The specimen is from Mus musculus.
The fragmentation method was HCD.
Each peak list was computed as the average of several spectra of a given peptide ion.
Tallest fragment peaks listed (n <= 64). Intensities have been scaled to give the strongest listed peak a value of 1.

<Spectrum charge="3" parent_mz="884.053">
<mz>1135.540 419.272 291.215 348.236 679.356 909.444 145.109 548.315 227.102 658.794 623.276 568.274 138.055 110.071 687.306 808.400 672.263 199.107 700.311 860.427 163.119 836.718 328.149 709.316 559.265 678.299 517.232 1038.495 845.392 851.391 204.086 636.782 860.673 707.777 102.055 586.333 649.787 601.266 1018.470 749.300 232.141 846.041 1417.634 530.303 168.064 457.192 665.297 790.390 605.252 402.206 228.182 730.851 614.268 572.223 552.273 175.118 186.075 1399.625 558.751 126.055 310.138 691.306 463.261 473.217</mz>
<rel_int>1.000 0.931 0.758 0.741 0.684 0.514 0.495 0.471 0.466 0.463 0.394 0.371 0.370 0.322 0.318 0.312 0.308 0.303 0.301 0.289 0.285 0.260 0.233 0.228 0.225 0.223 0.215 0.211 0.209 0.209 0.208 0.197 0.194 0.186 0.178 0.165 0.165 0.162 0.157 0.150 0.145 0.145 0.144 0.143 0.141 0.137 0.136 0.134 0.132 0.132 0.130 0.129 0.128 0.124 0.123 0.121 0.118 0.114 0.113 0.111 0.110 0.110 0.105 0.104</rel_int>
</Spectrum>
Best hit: [+144.1021]-STS[+79.9663]DNREEAEATPETEMEAGK[+144.1021]
Match confidence: medium
Runners-up: [+144.1021]-ST[+79.9663]SDNREEAEATPETEMEAGK[+144.1021], very low; [+144.1021]-S[+79.9663]TSDNREEAEATPETEMEAGK[+144.1021], very low
Same sequence; the site is what is uncertain.
From protein: Rho GTPase-activating protein 30 (Arhgap30, Q640N3) | Taxon: Mus musculus
Peak annotations, taking the likeliest candidate: 291.215 is y1, 348.236 is y2, 419.272 is y3, 548.315 is y4, 679.356 is y5, 808.400 is y6, 909.444 is y7, 1038.495 is y8, 1135.540 is y9, 568.274 is y9++, 1018.470 is y17++, 232.141 is b1, 572.223 is b8++, 672.263 is b10++, 707.777 is b11++, 530.303 is y4-H2O, 790.390 is y6-H2O, 559.265 is y9-H2O++, 402.206 is b3-H3PO4, 517.232 is b4-H3PO4, 558.751 is b9-H3PO4++, 623.276 is b10-H3PO4++, 658.794 is b11-H3PO4++, 1417.634 is b12-H3PO4, 709.316 is b12-H3PO4++, 749.300 is b12-H2O++, 851.391 is precursor-H3PO4+++, 199.107 is internal-TP, 227.102 is internal-PE, 310.138 is internal-TPE-H2O, 328.149 is internal-TPE, 457.192 is internal-PETE, 102.055 is E immonium, 145.109 is whole tag